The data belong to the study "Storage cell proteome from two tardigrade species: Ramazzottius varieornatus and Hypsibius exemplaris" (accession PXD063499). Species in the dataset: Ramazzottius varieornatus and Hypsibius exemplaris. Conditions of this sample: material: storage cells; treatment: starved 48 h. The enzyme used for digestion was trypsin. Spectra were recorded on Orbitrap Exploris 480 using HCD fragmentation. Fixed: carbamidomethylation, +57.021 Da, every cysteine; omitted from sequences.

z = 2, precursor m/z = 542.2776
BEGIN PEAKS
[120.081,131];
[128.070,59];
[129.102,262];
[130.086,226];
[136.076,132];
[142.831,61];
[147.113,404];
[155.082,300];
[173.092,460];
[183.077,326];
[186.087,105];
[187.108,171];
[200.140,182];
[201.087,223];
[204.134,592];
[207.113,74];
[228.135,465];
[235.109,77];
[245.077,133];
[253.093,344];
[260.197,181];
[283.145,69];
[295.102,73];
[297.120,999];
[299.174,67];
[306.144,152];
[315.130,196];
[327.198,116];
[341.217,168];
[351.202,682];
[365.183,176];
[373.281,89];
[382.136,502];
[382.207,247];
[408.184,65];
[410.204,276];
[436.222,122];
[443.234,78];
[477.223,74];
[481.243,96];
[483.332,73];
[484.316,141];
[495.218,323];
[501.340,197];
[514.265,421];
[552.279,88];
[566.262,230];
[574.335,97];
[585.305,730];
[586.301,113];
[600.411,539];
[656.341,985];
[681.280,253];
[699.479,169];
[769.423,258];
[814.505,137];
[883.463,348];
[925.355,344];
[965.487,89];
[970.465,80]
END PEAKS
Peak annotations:
ion	m/z
y1 +K	147.113
y2 +G	204.134
y3 +F	351.202
y4 +Y	514.265
y5 +A	585.305
y6 +A	656.341
y7 +L	769.423
y8 +N	883.463
b2 +EA	201.087
b3 +N	315.130
y1-H2O	129.102
y1-NH3	130.086
y2-NH3	187.108
b2-H2O	183.077
b3-H2O	297.120
b4-H2O	410.204
b5-H2O	481.243
b6-H2O	552.279
a2	173.092
internal AN	186.087
internal NL-CO	200.140
internal AY-CO	207.113
internal NL	228.135
internal AY	235.109
internal ANL	299.174
internal AAY	306.144
imm. F	120.081
imm. Y	136.076
Likeliest peptide: EANLAAYFGK
P(correct): 0.99
Modified residues: none | Precursor error: +0.9 ppm | Intensity explained: 62% | Backbone bonds with an ion: 8 of 9 | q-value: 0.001 | Measured neutral mass: 1082.541 Da
Likely interfering peptide: DHELADEDVVQIIK [z=3] - b2 253.093, y2 260.197, y3 373.281, b3 382.136, b4 495.218, y4 501.340, y5 600.411, b6 681.280, y6 699.479, y7 814.505, b8 925.355